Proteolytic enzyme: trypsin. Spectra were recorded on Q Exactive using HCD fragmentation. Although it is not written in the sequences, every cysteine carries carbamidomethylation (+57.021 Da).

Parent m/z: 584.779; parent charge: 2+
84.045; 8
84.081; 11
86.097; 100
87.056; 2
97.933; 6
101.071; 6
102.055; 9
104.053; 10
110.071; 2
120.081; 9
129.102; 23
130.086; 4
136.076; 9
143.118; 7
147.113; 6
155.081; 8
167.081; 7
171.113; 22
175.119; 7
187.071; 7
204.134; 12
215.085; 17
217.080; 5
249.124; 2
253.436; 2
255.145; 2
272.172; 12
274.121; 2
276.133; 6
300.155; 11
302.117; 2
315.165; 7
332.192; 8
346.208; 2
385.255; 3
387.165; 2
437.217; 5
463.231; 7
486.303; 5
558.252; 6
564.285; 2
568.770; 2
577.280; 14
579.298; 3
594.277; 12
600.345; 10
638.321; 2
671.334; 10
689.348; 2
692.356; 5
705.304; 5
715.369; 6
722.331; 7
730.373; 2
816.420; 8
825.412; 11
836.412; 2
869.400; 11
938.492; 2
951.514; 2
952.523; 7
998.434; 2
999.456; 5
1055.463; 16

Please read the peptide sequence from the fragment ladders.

The 2+ precursor ion, m/z 584.779, has neutral mass 1167.543 Da.

y-ion ladder, read starting at the C-terminus, from H2O plus a proton (19.018):
y1 147.113: +128.095 = K
y2 204.134: +57.021 = G
y3 332.192: +128.058 = Q
y4 463.231: +131.039 = M
y5 594.277: +131.046 = M
y6 722.331: +128.054 = Q
y7 869.400: +147.069 = F
y8 998.434: +129.034 = E
y9 1055.463: +57.029 = G
The whole peptide (MH+) lies 113.09 above the last y ion, matching L/I

The b-ion series, read from the N-terminus, with a start of 1.007 (one proton):
b2 171.113: +170.106 = a gap that fits A + V, or G + L/I (order open)
b3 300.155: +129.042 = E

IGEFQMMQGK, calculated mass 1167.542 Da, is the peptide that was matched. These steps cannot tell L from I.

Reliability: very high
Ion assignments:
86.097  immonium L/I
129.102  y1-H2O
171.113  b2
1055.463  y9
594.277  y5
204.134  y2
300.155  b3
84.081  immonium K-NH3
869.400  y7
104.053  immonium M
102.055  immonium E
120.081  immonium F
84.045  immonium E-H2O
332.192  y3
722.331  y6
463.231  y4
187.071  internal-GE
143.118  a2
315.165  y3-NH3
558.252  b5-NH3
147.113  y1
101.071  immonium Q
276.133  internal-FQ
705.304  y6-NH3
130.086  y1-NH3
998.434  y8